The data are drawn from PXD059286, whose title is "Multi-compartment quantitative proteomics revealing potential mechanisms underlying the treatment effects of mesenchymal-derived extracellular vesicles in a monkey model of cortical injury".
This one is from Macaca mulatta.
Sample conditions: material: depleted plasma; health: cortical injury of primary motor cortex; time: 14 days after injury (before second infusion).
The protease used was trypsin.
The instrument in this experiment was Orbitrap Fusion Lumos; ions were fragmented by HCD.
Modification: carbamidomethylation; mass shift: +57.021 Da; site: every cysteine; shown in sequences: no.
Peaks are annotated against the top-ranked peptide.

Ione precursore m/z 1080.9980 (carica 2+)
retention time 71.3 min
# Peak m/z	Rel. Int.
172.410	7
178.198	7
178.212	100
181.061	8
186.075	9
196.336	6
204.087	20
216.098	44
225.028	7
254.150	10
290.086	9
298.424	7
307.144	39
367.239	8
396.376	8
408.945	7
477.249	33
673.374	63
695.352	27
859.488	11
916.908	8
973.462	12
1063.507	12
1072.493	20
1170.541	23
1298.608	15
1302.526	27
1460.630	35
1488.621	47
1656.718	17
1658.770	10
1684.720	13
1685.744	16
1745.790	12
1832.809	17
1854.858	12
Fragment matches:
307.14	y2
477.25	y4
673.37	y6
859.49	y8
1170.54	y11
1298.61	y12
1658.77	y15
1745.79	y16
1832.81	y17
916.91	y17++
973.46	y18++
216.10	b2
1302.53	b12
1488.62	b14
1684.72	b16
1854.86	b18
1460.63	a14
1072.49	p-NH3++
254.15	internal PVG
Match: SQISSCSLQSSDSVPVGLCK and a sodium ion in place of a proton (+21.982 Da), position not fixed by the fragments (probable, 90%)